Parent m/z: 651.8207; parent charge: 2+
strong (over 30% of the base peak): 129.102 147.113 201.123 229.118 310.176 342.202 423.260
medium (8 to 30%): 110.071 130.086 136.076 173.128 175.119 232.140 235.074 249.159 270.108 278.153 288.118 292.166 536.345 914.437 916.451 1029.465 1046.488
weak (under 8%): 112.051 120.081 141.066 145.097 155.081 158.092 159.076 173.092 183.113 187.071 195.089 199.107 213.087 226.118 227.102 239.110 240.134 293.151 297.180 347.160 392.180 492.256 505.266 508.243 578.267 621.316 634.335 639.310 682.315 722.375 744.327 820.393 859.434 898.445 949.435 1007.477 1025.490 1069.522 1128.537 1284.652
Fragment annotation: 147.113 -> y1 +K, 278.153 -> y2 +M, 508.243 -> y4 +TE, 722.375 -> y6 +TL, 859.434 -> y7 +H, 916.451 -> y8 +G, 187.071 -> b2 +AD, 288.118 -> b3 +T, 682.315 -> b7, 1025.490 -> b10 +LTE, 129.102 -> y1-H2O, 130.086 -> y1-NH3, 898.445 -> y8-H2O, 270.108 -> b3-H2O, 1007.477 -> b10-H2O, 159.076 -> a2, 110.071 -> Imm-H
Leading candidate: ADTVGHTLTEMK
Confidence: confident
Mods: none
Elemental formula: C54H91N15O20S
Matched intensity: 28%
Cleavages seen: 9 of 11
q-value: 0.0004
Protein match: Spectrin beta chain, non-erythrocytic 1 (LOC118278469, A0A9R0E5Y1)
Residues: 549-560
Taxon: Spodoptera frugiperda
Specificity: one end was not made by the enzyme
Residues whose order the peaks leave open: A1-D2, T9-E10

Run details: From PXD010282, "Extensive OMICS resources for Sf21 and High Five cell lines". The study covers Spodoptera frugiperda and Trichoplusia ni. Sample details: strain: Sf21; material: cells; extract: tryptic peptides, high pH reversed-phase prefractionated; method: MaxQuant Andromeda peak list, HCD FTMS. The proteins had been digested by trypsin. The software merged each recognised isotope cluster into one peak at charge 1.